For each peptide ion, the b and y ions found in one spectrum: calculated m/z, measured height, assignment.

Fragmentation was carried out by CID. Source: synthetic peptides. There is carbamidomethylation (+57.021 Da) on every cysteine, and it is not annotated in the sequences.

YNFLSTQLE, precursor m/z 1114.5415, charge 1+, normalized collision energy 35
<389.203, 2> y3
<425.182, 7> b3
<490.251, 5> y4
<538.266, 11> b4
<577.283, 17> y5
<625.298, 7> b5
<690.367, 18> y6
<726.346, 9> b6
<837.435, 41> y7
<854.404, 57> b7
<951.478, 6> y8
<967.488, 100> b8

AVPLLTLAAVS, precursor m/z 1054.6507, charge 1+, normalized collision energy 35
<708.465, 4> b7
<779.503, 15> b8
<850.540, 51> b9
<884.545, 2> y9
<949.608, 100> b10

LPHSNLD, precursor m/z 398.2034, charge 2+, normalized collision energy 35
<134.045, 34> y1
<247.129, 18> y2
<275.143, 5> b5^2+
<331.685, 53> b6^2+
<341.661, 3> y6^2+
<348.203, 10> b3
<361.172, 2> y3
<435.235, 3> b4
<448.204, 3> y4
<549.278, 71> b5
<585.263, 3> y5
<662.362, 100> b6
<682.315, 10> y6

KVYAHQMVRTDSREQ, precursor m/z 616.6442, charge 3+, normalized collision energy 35
<228.171, 1> b2
<391.234, 1> b3
<432.220, 2> y3
<446.218, 2> y7^2+
<462.271, 2> b4
<479.252, 2> b8^2+
<495.752, 1> y8^2+
<519.252, 16> y4
<557.303, 2> b9^2+
<561.272, 4> y9^2+
<599.330, 22> b5
<607.827, 17> b10^2+
<625.301, 4> y10^2+
<665.340, 15> b11^2+
<693.831, 20> y11^2+
<708.856, 1> b12^2+
<727.389, 1> b6
<729.349, 22> y12^2+
<735.327, 2> y6
<786.907, 2> b13^2+
<810.881, 100> y13^2+
<851.428, 10> b14^2+
<860.415, 48> y14^2+
<990.496, 1> y8

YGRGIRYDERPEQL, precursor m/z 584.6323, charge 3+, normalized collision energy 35
<260.160, 3> y2
<352.204, 15> b6^2+
<377.193, 3> b3
<434.215, 5> b4
<443.717, 8> y7^2+
<486.256, 10> y4
<491.249, 100> b8^2+
<547.299, 80> b5
<555.770, 15> b9^2+
<603.299, 3> y9^2+
<633.821, 16> b10^2+
<642.357, 10> y5
<659.841, 3> y10^2+
<688.352, 20> y11^2+
<703.400, 3> b6
<746.868, 11> b12^2+
<771.400, 59> y6
<794.913, 3> y13^2+
<886.427, 3> y7
<1049.490, 3> y8